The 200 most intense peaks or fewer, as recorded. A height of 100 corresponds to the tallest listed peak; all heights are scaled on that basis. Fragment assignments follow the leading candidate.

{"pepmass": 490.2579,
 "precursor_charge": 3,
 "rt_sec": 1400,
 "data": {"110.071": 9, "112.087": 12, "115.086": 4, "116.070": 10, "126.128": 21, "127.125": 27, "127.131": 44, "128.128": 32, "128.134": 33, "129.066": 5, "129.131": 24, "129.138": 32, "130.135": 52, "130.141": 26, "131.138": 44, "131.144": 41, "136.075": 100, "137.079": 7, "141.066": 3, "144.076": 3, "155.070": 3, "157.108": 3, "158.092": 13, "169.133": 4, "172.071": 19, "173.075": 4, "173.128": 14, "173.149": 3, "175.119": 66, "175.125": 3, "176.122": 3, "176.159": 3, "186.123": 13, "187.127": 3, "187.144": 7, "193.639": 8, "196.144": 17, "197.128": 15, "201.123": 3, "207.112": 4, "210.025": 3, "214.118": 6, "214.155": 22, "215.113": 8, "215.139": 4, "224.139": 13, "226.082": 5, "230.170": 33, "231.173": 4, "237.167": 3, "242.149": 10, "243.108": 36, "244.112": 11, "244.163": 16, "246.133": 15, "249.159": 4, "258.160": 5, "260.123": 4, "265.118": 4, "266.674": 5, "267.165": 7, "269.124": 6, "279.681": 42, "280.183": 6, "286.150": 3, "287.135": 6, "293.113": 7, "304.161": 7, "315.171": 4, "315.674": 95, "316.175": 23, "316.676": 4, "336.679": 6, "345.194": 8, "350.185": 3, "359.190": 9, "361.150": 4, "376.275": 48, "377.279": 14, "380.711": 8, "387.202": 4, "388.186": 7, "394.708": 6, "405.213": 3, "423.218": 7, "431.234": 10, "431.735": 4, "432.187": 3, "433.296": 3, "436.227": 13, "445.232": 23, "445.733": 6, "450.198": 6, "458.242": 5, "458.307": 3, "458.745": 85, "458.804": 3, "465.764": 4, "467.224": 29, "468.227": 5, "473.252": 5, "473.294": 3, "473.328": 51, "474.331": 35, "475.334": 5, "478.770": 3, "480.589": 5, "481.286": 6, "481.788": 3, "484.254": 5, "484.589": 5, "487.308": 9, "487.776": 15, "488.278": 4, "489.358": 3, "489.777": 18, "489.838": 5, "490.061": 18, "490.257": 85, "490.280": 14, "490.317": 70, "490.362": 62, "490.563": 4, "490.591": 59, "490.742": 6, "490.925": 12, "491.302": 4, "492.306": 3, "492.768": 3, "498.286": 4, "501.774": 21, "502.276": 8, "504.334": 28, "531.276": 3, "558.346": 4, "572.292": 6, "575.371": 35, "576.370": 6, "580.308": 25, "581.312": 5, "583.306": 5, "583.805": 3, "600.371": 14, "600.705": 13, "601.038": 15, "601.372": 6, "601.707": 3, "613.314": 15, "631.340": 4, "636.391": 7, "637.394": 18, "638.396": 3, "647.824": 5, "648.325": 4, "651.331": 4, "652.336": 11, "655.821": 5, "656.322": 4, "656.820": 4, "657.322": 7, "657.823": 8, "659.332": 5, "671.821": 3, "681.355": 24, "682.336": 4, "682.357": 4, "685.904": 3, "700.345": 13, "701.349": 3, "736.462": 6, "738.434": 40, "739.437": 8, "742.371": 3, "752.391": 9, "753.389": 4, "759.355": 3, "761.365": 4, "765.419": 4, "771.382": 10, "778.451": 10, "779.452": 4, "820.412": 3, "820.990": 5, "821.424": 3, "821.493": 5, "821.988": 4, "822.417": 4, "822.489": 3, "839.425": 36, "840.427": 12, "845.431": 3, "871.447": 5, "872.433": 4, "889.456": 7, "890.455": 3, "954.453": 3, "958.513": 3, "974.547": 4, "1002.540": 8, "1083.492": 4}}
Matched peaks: y1+ +R at 175.119 | y2+ +E at 304.161 | y3+ +Y at 467.224 | y4+ +L at 580.308 | y5+ +T at 681.355 | y6+ +A at 752.391 | y7+ +S at 839.425 | y8+ +D at 954.453 | y9+ +E at 1083.492 | b1++ +[TMT6plex]-R at 193.639 | b2++ +E at 258.160 | b3++ +D at 315.674 | b4++ +S at 359.190 | b5++ +A at 394.708 | b6+ +T at 889.456 | b6++ at 445.232 | b7+ +L at 1002.540 | b7++ at 501.774 | b8++ +Y at 583.306 | b9++ +E at 647.824 | y1-H2O+ at 157.108 | y1-NH3+ at 158.092 | y2-H2O+ at 286.150 | y2-NH3+ at 287.135 | y3-NH3+ at 450.198 | b2-NH3+ at 498.286 | b3-NH3+ at 613.314 | b4-NH3+ at 700.345 | b4-H2O++ at 350.185 | b5-NH3+ at 771.382 | b6-H2O+ at 871.447 | b6-NH3+ at 872.433 | b6-H2O++ at 436.227 | b7-H2O++ at 492.768 | a7+ at 974.547 | parent-H2O+++ at 484.254 | parent+++ at 490.257 | internal TL-CO at 187.144 | internal TL-H2O at 197.128 | internal TL at 215.139 | internal SAT at 260.123 | internal YE-CO at 265.118 | internal YE at 293.113 | imm. R-NH3 at 112.087 | imm. Y at 136.075 | tag ion at 230.170 | reporter at 126.128 | reporter at 127.125 | reporter at 127.131 | reporter at 128.128 | reporter at 128.134 | reporter at 129.131 | reporter at 129.138 | reporter at 130.135 | reporter at 130.141 | reporter at 131.138 | reporter at 131.144 | imm. Y 13C at 137.079 | y1+ 13C at 176.122 | tag ion 13C at 231.173 | b3++ 13C at 316.175 | b3++ 13C2 at 316.676 | b6++ 13C at 445.733 | y3+ 13C at 468.227 | parent-H2O+++ 13C at 484.589 | b7++ 13C at 502.276 | y4+ 13C at 581.312 | b8++ 13C at 583.805 | b9++ 13C at 648.325 | y5+ 13C at 682.357 | b4-NH3+ 13C at 701.349 | y6+ 13C at 753.389 | y7+ 13C at 840.427 | b6+ 13C at 890.455
Leading candidate: [TMT6plex]-REDSATLYER
Match probability: 99%
Mods: a TMT 6/10/11-plex tag on the N-terminus
Calculated mass: 1467.7521 Da
Mass error: -0.1 ppm
Intensity explained: 48%
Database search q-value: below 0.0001
Organism: Mus musculus
Measured neutral mass: 1467.752 Da
Order not shown by the fragments: none

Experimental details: Species of origin: Mus musculus. Sample conditions: strain: C57BL/6N; sex: male and female mixed in TMT set. For digestion, trypsin was used. Acquisition details: instrument Orbitrap Exploris 240, fragmentation HCD.